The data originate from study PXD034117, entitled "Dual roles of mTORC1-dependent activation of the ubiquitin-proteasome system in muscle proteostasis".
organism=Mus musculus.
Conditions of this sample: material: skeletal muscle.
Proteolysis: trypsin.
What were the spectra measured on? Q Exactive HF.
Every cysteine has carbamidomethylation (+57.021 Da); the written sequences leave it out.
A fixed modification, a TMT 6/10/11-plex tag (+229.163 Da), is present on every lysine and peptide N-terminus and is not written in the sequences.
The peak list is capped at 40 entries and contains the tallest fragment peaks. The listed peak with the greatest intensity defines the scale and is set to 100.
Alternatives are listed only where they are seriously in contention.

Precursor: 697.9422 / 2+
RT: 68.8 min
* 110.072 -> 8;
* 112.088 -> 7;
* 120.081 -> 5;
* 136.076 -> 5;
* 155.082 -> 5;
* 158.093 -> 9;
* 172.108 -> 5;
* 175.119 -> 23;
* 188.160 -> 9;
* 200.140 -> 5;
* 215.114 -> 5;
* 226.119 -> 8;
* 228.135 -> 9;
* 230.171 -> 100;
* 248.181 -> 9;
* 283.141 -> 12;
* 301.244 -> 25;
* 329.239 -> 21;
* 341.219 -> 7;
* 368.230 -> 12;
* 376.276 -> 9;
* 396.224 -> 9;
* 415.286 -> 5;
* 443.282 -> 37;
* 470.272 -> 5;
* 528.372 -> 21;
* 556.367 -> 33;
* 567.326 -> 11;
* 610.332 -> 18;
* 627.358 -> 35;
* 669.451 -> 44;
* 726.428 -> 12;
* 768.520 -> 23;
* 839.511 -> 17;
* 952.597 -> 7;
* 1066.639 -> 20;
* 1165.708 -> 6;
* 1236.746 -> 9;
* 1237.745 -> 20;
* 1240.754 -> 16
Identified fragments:
- 175.119: y1 +R
- 627.358: y7
- 726.428: y8 +V
- 839.511: y9 +L
- 952.597: y10 +I
- 1066.639: y11 +N
- 329.239: b1 +V
- 443.282: b2 +N
- 556.367: b3 +I
- 669.451: b4 +L
- 768.520: b5 +V
- 158.093: y1-NH3
- 215.114: y2-NH3
- 610.332: y7-NH3
- 301.244: a1
- 415.286: a2
- 528.372: a3
- 155.082: PG internal
- 200.140: NI-CO internal
- 226.119: PGA internal
- 228.135: NI internal
- 283.141: PGAG internal
- 341.219: NIL internal
- 396.224: PGAGL internal
- 112.088: imm. R-NH3
- 230.171: intact tag
Peptide matches:
1) VNILVPGAGLGR: near certain
PTMs: only the fixed ones
Chemical formula: C60[13C]4H112N17[15N]O16
Theoretical neutral mass: 1393.8608 Da
Precursor mass error: +6.5 ppm
Protein match: Carnosine N-methyltransferase (Carnmt1, Q80UY1)
Residues: 193-204
Observed mass: 1393.870 Da
Residues whose order the peaks leave open: P6-G11